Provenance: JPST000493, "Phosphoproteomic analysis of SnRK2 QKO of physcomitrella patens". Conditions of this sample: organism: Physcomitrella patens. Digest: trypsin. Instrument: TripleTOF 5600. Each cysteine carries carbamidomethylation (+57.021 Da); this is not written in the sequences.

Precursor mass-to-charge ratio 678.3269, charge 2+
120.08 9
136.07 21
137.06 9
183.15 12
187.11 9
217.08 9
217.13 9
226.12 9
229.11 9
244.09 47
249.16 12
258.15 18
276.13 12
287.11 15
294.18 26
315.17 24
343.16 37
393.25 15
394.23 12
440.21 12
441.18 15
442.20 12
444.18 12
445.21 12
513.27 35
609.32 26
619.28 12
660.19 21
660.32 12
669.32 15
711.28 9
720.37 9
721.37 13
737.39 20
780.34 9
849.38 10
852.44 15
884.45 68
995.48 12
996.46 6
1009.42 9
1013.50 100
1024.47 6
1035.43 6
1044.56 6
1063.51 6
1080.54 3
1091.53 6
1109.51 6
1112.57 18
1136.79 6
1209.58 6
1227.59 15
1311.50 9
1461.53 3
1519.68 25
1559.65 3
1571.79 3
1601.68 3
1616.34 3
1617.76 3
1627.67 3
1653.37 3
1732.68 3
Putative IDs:
  GADVEFQSEVFK [99%]
Modified residues: none | Calculated monoisotopic mass: 1354.6405 Da | Matched intensity: 49% | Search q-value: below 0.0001 | Stretches of unproven order: G1-A2, S8-E9, F11-K12
Ion assignments: Imm-F at 120.08 | int. SE at 217.08 | b3 at 244.09 | int. FQ at 276.13 | y2 at 294.18 | b4 at 343.16 | y3 at 393.25 | y5 at 609.32 | b6 at 619.28 | prec-H2O++ at 669.32 | y6 at 737.39 | y7 at 884.45 | y8-H2O at 995.48 | y8-NH3 at 996.46 | y8 at 1013.50 | y9 at 1112.57 | y10-H2O at 1209.58 | y10 at 1227.59